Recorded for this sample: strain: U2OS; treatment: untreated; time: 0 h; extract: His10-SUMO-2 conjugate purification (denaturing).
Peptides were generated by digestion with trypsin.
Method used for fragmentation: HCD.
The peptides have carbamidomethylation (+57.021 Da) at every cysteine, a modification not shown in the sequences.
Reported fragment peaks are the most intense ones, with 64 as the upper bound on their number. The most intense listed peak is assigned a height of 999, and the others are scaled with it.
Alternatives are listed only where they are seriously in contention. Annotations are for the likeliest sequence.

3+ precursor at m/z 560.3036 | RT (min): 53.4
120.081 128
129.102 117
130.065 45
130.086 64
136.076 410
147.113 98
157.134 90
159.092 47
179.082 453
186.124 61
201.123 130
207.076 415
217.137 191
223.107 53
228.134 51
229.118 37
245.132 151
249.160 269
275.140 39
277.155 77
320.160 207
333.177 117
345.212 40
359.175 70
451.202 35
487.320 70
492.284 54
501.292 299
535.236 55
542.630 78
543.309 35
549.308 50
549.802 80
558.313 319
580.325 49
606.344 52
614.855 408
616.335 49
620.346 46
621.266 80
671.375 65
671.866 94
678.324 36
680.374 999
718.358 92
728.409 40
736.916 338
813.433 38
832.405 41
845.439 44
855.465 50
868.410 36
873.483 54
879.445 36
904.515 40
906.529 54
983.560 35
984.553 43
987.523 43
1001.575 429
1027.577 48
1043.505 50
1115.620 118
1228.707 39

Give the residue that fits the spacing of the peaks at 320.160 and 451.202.
The separation is 131.042, consistent with methionine (M) at residue mass 131.040.

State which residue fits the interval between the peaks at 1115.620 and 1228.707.
With a residue mass of 113.084, leucine or isoleucine (L/I) matches the gap of 113.087.

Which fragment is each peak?
y1 +K: 147.113
y3 +GE: 333.177
y8: 904.515
y9 +P: 1001.575
y9^2: 501.292
y10 +N: 1115.620
y10^2: 558.313
y11 +L: 1228.707
y11^2: 614.855
y12^2 +M: 680.374
y13^2 +I: 736.916
b1 +(carb)-Y: 207.076
b2 +I: 320.160
b3 +M: 451.202
b5 +LN: 678.324
y1-H2O: 129.102
y1-NH3: 130.086
y9-H2O: 983.560
y9-NH3: 984.553
y9-H2O^2: 492.284
y10-H2O^2: 549.308
y10-NH3^2: 549.802
y11-NH3^2: 606.344
y12-H2O^2: 671.375
y12-NH3^2: 671.866
y13-NH3^2: 728.409
a1: 179.082
KG internal: 186.124
IM-CO internal: 217.137
LN internal: 228.134
IM internal: 245.132
MLN internal: 359.175
imm Y: 136.076

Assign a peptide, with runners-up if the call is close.
(carb)-YIMLNPSSRIKGEK
Reliability: very high, 99%

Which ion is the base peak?
The peak at m/z 680.374 comes from y12^2, that is, the last 12 residues (MLNPSSRIKGEK), charge 2+.

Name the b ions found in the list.
b1, b2, b3 and b5.